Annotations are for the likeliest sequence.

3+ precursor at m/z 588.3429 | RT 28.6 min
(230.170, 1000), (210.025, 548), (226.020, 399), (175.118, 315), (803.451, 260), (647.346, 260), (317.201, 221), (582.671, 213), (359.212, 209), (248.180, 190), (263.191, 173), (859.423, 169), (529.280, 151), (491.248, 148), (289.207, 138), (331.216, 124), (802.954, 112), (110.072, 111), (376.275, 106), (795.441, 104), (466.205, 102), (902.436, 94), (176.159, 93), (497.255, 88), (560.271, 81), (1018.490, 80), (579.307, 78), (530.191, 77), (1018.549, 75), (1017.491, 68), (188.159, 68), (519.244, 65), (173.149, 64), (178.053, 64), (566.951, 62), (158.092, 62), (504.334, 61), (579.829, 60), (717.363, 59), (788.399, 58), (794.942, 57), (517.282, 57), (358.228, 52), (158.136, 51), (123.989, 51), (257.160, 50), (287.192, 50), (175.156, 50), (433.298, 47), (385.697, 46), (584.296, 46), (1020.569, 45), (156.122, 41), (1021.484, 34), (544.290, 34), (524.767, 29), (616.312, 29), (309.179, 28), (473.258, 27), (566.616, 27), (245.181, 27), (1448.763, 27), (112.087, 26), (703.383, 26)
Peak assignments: none made
First choice: not identified

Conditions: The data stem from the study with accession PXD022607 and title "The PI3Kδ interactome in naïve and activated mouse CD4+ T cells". Sample from Mus musculus. The sample: material: CD4+ T cell blasts; extract: streptavidin affinity purification; mixed: p110δ-AviTag vs control pull-down, unstimulated vs TCR-stimulated. Peptides were produced with trypsin as the protease. Spectra were recorded on Q Exactive Plus using HCD fragmentation.